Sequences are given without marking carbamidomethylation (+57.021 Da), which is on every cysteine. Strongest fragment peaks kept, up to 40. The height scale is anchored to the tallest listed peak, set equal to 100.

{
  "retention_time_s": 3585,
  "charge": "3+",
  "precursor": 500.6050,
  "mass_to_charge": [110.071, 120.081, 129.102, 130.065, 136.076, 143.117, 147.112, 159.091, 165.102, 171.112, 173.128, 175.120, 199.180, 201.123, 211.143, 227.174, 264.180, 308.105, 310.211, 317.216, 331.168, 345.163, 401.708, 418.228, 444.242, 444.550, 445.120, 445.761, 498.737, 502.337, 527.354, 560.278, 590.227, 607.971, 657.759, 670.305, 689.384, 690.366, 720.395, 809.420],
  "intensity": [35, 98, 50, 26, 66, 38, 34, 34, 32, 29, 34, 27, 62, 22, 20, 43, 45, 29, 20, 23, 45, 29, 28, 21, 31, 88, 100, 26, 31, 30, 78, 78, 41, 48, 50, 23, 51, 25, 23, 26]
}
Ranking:
1) AGHWFATTTPIIGK (confidence 90%)
PTMs: none | Molecular formula: C71H106N18O18 | Monoisotopic mass: 1498.7932 Da | Share of listed intensity explained: 26% | Backbone bonds with an ion: 4 of 13 | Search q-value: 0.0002 | From protein: Teneurin-2 (Tenm2, Q9R1K2) | Location: 2557-2570 | Protein's organism: Rattus norvegicus | Observed mass: 1498.793 Da | Residues whose order the peaks leave open: A1-A6, P10-I11, I12-G13
Fragment annotation: H immonium at 110.071, F immonium at 120.081, y1-H2O at 129.102, y1 at 147.112, W immonium at 159.091, y5++ at 264.180, y3 at 317.216, y5 at 527.354, b6 at 670.305

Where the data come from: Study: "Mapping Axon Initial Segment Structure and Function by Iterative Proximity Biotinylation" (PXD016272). The sample material stems from Rattus norvegicus. Sample conditions: strain: Sprague-Dawley; material: primary hippocampal neurons; extract: streptavidin pull-down of biotinylated proteins. Proteolysis: trypsin. Fragment ions were generated by HCD.